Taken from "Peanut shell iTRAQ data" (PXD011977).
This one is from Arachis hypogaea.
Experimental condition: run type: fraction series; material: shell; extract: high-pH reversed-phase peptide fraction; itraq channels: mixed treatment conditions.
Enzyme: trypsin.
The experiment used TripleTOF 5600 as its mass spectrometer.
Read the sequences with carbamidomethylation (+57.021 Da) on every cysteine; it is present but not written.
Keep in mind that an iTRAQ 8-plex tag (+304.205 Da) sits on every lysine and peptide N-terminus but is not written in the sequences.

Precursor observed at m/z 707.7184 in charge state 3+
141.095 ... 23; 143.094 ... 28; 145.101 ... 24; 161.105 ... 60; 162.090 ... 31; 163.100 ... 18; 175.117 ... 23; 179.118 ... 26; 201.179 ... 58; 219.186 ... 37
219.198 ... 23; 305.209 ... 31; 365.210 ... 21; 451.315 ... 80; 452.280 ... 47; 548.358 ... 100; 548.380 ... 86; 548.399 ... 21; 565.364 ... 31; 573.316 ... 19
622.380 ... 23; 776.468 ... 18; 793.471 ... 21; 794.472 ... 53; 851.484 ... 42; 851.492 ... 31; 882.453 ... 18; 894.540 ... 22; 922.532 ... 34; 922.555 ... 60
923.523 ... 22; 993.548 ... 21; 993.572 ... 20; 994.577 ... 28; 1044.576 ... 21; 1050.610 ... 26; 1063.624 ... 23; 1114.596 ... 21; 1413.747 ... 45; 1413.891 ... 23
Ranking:
1) FIGTAGAASTMM[Oxidation]NPK | 50%
2) FIGTAGAASTM[Oxidation]MNPK | 45%
Positional isomers that this scan does not fully resolve.
Precursor neutral mass: 2120.133 Da
Peaks accounted for for the first candidate: y1 at 451.315; y2 at 548.380; b1 at 452.280; b2 at 565.364; b3 at 622.380; b5 at 794.472; b6 at 851.492; b7 at 922.532; b8 at 993.572; b5-H2O at 776.468; a7 at 894.540